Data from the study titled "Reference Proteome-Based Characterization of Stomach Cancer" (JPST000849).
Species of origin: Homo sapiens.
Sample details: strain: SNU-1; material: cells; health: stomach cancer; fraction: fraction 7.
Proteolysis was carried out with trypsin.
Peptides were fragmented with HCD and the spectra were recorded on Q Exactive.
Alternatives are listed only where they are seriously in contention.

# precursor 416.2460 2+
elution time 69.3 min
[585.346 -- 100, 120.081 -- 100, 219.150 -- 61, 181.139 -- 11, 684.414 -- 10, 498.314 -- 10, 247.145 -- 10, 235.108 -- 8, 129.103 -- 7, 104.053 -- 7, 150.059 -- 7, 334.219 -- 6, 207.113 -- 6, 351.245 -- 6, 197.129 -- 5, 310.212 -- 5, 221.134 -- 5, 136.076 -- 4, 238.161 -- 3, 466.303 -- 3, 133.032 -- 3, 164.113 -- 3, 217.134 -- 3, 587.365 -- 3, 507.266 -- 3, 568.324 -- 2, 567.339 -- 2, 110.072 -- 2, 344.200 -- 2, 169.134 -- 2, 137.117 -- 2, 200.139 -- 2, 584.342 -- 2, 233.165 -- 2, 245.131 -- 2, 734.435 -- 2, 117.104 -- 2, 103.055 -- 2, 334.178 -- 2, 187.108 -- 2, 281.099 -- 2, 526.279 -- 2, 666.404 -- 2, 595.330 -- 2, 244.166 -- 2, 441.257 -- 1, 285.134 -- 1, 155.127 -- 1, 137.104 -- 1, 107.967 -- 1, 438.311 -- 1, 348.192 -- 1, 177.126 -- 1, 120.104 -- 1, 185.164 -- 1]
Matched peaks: {"y1": 181.139, "y2": 238.161, "y3": 351.245, "y4": 498.314, "y5": 585.346, "y6": 684.414, "b2": 247.145, "b3": 334.178, "y1-NH3": 164.113, "y2-NH3": 221.134, "y3-NH3": 334.219, "y5-H2O": 567.339, "y5-NH3": 568.324, "y6-H2O": 666.404, "a2": 219.150, "internal-VS": 187.108, "internal-SF-CO": 207.113, "internal-SF": 235.108, "internal-SFL": 348.192, "Imm-F": 120.081}
Best hit: FVSFLGR[+6.0201], 99%
PTMs: a heavy SILAC label on R7
Formula: C34[13C]6H60N10O9
Calculated monoisotopic mass: 830.4746 Da
Precursor error: +3.4 ppm
Share of listed intensity explained: 80%
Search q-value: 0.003
Measured neutral mass: 830.477 Da